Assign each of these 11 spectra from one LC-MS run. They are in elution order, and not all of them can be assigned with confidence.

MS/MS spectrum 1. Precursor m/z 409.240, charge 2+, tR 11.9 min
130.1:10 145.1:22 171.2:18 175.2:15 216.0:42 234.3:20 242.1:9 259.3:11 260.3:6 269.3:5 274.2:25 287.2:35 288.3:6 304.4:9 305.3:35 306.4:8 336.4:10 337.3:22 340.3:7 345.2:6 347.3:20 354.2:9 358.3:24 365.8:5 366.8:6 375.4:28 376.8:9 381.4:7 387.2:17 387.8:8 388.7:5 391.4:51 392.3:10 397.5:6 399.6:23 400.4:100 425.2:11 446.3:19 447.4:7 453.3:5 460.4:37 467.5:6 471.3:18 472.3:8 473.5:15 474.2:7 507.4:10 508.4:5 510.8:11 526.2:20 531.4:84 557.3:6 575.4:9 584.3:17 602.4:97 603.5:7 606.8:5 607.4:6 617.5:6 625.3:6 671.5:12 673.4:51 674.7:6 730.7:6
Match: SGAAAIISK
Est. probability: 99%
Alternative assignments: none close
Observed mass: 816.465 Da
Fragment annotation: y1-NH3 (130.1) | b2 (145.1) | b3 (216.0) | y2 (234.3) | b4-H2O (269.3) | b4 (287.2) | y7++ (337.3) | b5-H2O (340.3) | y3 (347.3) | b5 (358.3) | y8++ (365.8) | p-H2O++ (400.4) | b6-H2O (453.3) | y4 (460.4) | b6 (471.3) | b6 13C (472.3) | y5 (531.4) | b7 (584.3) | y6 (602.4) | y6 13C (603.5) | b8 (671.5) | y7 (673.4)

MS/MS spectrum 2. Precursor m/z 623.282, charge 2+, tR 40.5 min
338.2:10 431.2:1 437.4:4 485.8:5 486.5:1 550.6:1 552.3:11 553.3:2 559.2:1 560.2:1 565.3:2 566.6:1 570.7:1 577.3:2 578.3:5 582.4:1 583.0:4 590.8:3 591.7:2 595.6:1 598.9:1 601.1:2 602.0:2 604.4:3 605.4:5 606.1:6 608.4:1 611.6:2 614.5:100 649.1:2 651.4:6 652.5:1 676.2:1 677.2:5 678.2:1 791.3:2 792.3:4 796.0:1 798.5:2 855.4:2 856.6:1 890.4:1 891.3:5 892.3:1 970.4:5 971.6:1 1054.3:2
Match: QFN(+0.98)GM(+15.99)VDVYR
Est. probability: 98%
Alternative assignments: none close
Observed mass: 1244.549 Da
Fragment annotation: y2 (338.2) | y3 (437.4) | y8++ (485.8) | y4 (552.3) | y4 13C (553.3) | b5-NH3 (578.3) | p-H2O++ (614.5) | y5 (651.4) | y5 13C (652.5) | b6-NH3 (677.2) | b6-NH3 13C (678.2) | b7-NH3 (792.3) | y6 (798.5) | y7 (855.4) | y7 13C (856.6) | b8-NH3 (891.3) | b8-NH3 13C (892.3) | y8 (970.4) | y8 13C (971.6)

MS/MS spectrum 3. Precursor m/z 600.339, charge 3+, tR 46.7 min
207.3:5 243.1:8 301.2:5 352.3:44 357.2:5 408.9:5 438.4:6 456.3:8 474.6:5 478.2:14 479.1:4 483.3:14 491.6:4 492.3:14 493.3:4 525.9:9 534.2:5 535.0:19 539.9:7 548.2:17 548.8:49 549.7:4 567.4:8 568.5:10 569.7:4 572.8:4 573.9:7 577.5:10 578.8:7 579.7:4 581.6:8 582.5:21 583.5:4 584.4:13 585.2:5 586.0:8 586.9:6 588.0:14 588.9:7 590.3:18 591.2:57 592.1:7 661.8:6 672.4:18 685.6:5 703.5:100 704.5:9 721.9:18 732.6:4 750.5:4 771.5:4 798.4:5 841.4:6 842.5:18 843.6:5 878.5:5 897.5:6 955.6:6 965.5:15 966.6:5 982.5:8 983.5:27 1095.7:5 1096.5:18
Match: GSIVVQN(+0.98)GQVLPPAPPPK
Est. probability: 80%
Alternative assignments: none close
Observed mass: 1797.995 Da
Fragment annotation: y7++ (352.3) | b4 (357.2) | b5 (456.3) | b10-H2O++ (483.3) | b10++ or y5-NH3 (492.3) | b11++ (548.8) | b6-NH3 (567.4) | b6 (584.4) | y13++ or b14-H2O++ (672.4) | y7 (703.5) | y7 13C (704.5) | y14++ (721.9) | y15++ (771.5) | y8-H2O (798.4) | b10-H2O (965.5) | b10-H2O 13C (966.6) | b10 (983.5) | b11 (1096.5)

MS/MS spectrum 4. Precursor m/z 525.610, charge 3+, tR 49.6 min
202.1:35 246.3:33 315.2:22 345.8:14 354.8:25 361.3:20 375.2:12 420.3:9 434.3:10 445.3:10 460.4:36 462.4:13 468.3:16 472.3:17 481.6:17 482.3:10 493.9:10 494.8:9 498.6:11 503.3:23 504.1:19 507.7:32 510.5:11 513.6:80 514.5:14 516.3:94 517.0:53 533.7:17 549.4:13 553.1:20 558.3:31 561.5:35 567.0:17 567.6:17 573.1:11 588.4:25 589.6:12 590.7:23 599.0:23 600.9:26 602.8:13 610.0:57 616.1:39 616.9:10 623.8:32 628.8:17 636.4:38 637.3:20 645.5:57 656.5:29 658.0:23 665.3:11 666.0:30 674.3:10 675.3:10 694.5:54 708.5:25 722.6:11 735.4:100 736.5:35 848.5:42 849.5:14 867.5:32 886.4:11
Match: N(+0.98)GIADKPAVFTVDAR
Est. probability: 95%
Alternative assignments: none close
Observed mass: 1573.808 Da
Fragment annotation: y2 (246.3) | y6++ (354.8) | y3 (361.3) | b9++ (434.3) | y4 (460.4) | b5 (472.3) | b11++ (558.3) | y5 (561.5) | b12-H2O++ (599.0) | y11++ (610.0) | y12++ (645.5) | b13++ (665.3) | y6 (708.5) | b9 (867.5)

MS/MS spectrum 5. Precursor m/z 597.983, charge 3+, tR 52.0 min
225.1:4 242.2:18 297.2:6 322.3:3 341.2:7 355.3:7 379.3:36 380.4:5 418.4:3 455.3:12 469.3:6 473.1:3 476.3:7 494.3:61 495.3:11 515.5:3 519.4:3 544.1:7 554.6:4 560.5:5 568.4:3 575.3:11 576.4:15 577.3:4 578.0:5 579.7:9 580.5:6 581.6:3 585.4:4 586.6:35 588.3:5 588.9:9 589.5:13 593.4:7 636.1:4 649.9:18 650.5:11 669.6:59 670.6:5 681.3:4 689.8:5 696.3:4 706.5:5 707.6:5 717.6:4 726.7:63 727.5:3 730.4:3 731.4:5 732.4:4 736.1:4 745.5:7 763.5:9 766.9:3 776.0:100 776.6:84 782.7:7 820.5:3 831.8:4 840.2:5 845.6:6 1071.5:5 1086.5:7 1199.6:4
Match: IQVNPEKYGGIVN(+0.98)GFR
Est. probability: 99%
Alternative assignments: none close
Observed mass: 1790.927 Da
Fragment annotation: b2-NH3 (225.1) | b2 (242.2) | y5++ (297.2) | y2 (322.3) | b3 (341.2) | y3 (379.3) | y3 13C (380.4) | b4 (455.3) | y4-H2O (476.3) | y4 (494.3) | y4 13C (495.3) | b9++ (515.5) | y5-H2O (575.3) | y5-NH3 (576.4) | y5-NH3 13C (577.3) | y5 (593.4) | b12++ (649.9) | y12++ (669.6) | b6 (681.3) | y6 (706.5) | b13++ (707.6) | y13++ (726.7) | b14++ (736.1) | y7 (763.5) | y14++ (776.0) | y8 (820.5) | y15++ (840.2) | b11 (1199.6)

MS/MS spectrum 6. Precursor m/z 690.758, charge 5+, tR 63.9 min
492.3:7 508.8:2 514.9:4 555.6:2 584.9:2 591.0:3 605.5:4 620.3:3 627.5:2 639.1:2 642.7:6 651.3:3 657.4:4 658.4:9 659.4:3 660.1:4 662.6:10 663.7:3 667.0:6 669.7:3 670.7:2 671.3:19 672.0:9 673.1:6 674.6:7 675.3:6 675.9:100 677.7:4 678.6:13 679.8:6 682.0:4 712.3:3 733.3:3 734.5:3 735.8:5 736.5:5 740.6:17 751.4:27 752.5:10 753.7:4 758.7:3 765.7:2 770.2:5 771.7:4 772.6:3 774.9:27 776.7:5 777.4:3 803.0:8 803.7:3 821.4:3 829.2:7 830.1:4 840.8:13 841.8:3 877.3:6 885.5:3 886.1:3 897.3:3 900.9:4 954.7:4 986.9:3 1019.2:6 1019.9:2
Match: AAVIHGSDLRDM(+15.99)TPAQIDEVLKNHSEIVFAR picked at isotope +1
Est. probability: 75%
Alternative assignments: AAVIHGSDLRDMTP(+15.99)AQIDEVLKNHSEIVFAR picked at isotope +1 (confidence 10%)
Localization is not certain.
Observed mass: 3448.754 Da (M+1 peak)
Fragment annotation, taking the likeliest candidate: y5 (605.5) | y6 (734.5) | b8 (751.4) | b8 13C (752.5) | b16++ (840.8)

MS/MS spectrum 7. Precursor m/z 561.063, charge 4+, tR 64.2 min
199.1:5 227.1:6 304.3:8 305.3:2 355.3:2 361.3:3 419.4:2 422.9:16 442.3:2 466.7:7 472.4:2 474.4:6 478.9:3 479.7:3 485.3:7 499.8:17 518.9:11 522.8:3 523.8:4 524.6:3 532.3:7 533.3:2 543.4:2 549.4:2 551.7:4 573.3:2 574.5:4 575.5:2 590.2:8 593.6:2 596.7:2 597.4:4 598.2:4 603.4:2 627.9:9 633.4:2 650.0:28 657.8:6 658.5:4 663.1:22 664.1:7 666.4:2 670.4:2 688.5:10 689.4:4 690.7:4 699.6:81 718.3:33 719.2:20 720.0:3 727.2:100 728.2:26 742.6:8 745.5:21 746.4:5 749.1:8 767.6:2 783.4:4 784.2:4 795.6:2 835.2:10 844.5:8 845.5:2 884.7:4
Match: N(+0.98)GKISNIKAEELVVGDVIDVK
Est. probability: 85%
Alternative assignments: NGKISN(+0.98)IKAEELVVGDVIDVK (confidence 15%)
Localization is not certain.
Observed mass: 2240.223 Da
Fragment annotation, taking the likeliest candidate: y3 (361.3) | y8++ (422.9) | y4 (474.4) | b15+++ (518.9) | b17+++ (590.2) | b6-H2O (597.4) | b18+++ (627.9) | b12++ (650.0) | y12++ (657.8) | y6 (688.5) | y6 13C (689.4) | b13++ (699.6) | y7 (745.5) | y7 13C (746.4) | b14++ (749.1) | b16++ (835.2) | y8 (844.5) | y8 13C (845.5) | b17++ (884.7)

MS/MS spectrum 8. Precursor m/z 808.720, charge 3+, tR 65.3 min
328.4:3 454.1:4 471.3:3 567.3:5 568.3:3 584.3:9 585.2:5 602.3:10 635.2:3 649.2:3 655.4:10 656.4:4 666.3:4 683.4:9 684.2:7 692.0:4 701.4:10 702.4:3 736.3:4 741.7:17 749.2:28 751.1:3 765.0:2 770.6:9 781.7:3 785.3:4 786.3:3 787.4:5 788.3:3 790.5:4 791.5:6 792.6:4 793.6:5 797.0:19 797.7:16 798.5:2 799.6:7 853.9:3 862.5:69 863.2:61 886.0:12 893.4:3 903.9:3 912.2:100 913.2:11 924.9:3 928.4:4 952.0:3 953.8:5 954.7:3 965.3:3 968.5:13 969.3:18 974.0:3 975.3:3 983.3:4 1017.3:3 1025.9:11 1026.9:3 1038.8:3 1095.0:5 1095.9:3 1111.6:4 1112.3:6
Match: DSN(+0.98)GNLVNINNADIQADPFVHR
Est. probability: 70%
Alternative assignments: DSNGN(+0.98)LVNINNADIQADPFVHR (confidence 25%)
Localization is not certain.
Observed mass: 2423.138 Da
Fragment annotation, taking the likeliest candidate: b6-H2O (584.3) | b6 (602.3) | y5 (655.4) | y5 13C (656.4) | y12++ (692.0) | b7 (701.4) | b7 13C (702.4) | y20+++ (741.7) | y13++ (749.2) | y21+++ or y6 (770.6) | y15++ (862.5) | y16++ (912.2) | b9 (928.4) | y17++ (968.5) | y18++ (1025.9) | y20++ (1111.6)

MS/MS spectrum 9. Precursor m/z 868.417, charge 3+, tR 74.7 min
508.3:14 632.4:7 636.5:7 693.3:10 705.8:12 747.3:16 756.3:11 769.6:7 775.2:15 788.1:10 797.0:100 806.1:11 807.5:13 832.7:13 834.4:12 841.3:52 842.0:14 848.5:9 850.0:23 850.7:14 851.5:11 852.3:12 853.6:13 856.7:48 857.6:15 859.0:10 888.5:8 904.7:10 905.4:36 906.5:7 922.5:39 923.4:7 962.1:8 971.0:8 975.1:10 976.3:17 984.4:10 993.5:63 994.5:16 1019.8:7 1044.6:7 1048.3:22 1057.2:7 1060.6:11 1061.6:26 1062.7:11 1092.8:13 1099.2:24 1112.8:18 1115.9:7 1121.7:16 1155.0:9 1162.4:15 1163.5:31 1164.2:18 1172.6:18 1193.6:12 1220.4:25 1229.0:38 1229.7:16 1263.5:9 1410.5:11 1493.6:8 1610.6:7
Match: YVVEGN(+0.98)GNAPNFFTVADNGQTFLK
Est. probability: 85%
Alternative assignments: YVVEGNGN(+0.98)APNFFTVADNGQTFLK (confidence 5%)
Localization is not certain.
Observed mass: 2602.229 Da
Fragment annotation, taking the likeliest candidate: y4 (508.3) | b12++ (632.4) | y5 (636.5) | y6 (693.3) | b13++ (705.8) | b14-H2O++ (747.3) | b14++ (756.3) | b15-H2O++ (797.0) | b15++ (806.1) | y7 (807.5) | b16-H2O++ (832.7) | b8 (834.4) | b16++ (841.3) | y15++ (850.0) | b9-NH3 (888.5) | b9 (905.4) | b9 13C (906.5) | y8 (922.5) | y8 13C (923.4) | y18-H2O++ (962.1) | y18++ (971.0) | b19++ or b10-H2O (984.4) | y9 (993.5) | y9 13C (994.5) | y19-H2O++ (1019.8) | y20++ (1057.2) | y10 (1092.8) | b21++ (1099.2) | y21++ (1121.7) | b22-H2O++ (1163.5) | b22++ (1172.6) | y11 (1193.6) | b23++ (1229.0) | b12 (1263.5) | b13 (1410.5) | b14-H2O (1493.6) | b15 (1610.6)

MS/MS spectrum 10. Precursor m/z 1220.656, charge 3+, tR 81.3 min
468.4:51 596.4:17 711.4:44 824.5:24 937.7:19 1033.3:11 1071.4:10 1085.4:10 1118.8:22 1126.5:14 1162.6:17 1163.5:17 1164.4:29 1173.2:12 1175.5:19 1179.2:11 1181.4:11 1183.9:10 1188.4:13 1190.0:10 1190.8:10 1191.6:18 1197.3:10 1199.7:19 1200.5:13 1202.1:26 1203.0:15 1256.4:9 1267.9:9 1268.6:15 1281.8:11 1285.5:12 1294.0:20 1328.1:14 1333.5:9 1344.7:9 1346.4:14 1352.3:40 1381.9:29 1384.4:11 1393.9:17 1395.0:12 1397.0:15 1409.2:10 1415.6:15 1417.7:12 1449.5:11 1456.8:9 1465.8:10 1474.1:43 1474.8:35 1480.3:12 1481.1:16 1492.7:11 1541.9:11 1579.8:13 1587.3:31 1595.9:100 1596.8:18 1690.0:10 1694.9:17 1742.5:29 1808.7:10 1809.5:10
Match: NPSDLTALNDVLQVVDNTLNVLADSVLLDQPPVR picked at isotope +2
Est. probability: 90%
Alternative assignments: none close
Observed mass: 3658.946 Da (M+2 peak)
Fragment annotation: y4 (468.4) | y5 (596.4) | y6 (711.4) | y7 (824.5) | y8 (937.7) | b21++ (1118.8) | b22++ (1175.5) | b26-H2O++ (1352.3) | b27++ (1417.7) | b28++ (1474.1) | y27++ (1480.3) | b15 (1579.8) | b30-H2O++ (1587.3) | b30++ (1595.9) | b16 (1694.9) | b33++ (1742.5)

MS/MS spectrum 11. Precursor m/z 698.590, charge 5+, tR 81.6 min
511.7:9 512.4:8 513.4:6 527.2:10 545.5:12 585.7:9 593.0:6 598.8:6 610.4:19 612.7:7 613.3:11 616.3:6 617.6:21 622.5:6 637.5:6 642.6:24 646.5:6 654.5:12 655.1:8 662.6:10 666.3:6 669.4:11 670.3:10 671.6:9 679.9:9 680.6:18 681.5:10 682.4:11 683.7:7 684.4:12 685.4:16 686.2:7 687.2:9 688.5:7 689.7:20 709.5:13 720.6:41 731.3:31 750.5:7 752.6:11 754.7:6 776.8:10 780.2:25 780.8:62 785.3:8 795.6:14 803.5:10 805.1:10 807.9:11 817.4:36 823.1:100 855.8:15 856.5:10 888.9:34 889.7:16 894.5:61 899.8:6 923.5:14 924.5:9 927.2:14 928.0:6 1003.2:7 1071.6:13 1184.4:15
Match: VVAVIGAVVDVQFDDALPQILN(+0.98)ALEVKDRQPR
Est. probability: 35%
Alternative assignments: VVAVIGAVVDVQFDDALPQILNALEVKDRQPR picked at isotope +1 (confidence 25%); VVAVIGAVVDVQFDDALPQILNALEVKDRQ(+0.98)PR (confidence 5%)
Deamidation and a 13C precursor both add about 1 Da.
Observed mass: 3487.914 Da
Fragment annotation, taking the likeliest candidate: b7 (610.4) | b8 (709.5) | y12++ (720.6) | y20+++ (780.8) | y21+++ (823.1) | b17++ or y22+++ (856.5) | y23+++ (894.5) | b10 (923.5) | b10 13C (924.5)

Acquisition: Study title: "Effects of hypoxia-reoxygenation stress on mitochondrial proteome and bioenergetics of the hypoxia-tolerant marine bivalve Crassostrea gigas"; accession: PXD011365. Species of origin: Magallana gigas. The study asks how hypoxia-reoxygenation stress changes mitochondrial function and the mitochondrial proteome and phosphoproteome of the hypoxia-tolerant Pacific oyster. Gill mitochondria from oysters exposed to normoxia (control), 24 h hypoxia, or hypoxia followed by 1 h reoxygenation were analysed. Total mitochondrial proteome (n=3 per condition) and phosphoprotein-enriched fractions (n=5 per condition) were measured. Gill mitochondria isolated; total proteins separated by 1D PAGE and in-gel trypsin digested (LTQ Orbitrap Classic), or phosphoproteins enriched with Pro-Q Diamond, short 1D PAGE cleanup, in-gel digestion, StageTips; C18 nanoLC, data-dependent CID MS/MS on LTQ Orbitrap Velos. Recorded for this sample: material: gill mitochondria. Digestion protease: trypsin. Fragmented by CID. Fragment m/z values are accurate only to about 0.5.